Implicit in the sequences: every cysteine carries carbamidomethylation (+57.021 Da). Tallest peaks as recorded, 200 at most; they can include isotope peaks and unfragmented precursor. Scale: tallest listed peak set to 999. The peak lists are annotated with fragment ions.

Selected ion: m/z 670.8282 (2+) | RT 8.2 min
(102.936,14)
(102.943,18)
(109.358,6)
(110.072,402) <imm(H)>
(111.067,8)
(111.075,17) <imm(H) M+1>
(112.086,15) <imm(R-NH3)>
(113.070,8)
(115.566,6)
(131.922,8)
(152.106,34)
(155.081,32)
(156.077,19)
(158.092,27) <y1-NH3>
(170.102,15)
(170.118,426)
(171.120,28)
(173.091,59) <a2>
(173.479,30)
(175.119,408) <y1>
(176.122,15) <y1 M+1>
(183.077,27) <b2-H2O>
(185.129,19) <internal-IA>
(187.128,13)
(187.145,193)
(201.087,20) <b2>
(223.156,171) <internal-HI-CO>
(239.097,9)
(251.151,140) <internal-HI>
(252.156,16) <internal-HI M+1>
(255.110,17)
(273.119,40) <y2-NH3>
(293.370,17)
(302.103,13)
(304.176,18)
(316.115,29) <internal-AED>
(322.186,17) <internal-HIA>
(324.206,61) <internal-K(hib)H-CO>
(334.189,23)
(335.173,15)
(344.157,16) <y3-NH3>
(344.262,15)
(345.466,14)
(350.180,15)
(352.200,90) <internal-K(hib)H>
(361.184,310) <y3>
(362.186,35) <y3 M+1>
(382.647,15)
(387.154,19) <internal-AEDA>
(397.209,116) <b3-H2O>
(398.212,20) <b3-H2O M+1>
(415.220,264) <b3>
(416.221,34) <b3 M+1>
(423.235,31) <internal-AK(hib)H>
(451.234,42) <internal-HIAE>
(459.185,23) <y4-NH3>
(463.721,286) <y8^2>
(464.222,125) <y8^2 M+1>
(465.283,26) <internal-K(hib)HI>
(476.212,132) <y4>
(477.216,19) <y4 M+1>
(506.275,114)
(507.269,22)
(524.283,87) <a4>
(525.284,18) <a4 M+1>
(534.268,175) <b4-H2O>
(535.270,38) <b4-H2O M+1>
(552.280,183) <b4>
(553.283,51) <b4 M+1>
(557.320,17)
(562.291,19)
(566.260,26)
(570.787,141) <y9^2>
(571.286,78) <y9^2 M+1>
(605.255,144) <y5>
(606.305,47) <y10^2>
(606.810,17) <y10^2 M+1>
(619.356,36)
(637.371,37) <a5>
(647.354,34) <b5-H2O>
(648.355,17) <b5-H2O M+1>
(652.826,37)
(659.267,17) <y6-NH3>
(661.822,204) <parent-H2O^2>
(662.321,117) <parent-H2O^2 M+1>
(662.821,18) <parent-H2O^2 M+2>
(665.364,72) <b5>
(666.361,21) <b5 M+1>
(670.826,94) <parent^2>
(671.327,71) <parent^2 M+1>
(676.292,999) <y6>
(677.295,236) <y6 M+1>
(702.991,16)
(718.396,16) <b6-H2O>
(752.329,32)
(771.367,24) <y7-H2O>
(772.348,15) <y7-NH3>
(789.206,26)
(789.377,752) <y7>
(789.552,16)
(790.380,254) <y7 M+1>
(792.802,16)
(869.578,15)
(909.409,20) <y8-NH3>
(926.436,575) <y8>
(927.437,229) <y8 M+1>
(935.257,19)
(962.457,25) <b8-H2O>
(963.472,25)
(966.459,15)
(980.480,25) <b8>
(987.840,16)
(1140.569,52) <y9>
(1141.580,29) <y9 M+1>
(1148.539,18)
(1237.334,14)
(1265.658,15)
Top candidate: EAK(hib)HIAEDADR (confidence 90%)
Elemental formula: C55H89N17O22; Calculated monoisotopic mass: 1339.6368 Da; Mass error: +3.8 ppm; Explained intensity: 84%; Cleavages seen: 9 of 10; Order taken from the database: A9-D10

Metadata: In terms of species, the sample is from Mus musculus. Digestion enzyme: trypsin. For these measurements the instrument was Q Exactive Plus and fragmentation was done by HCD.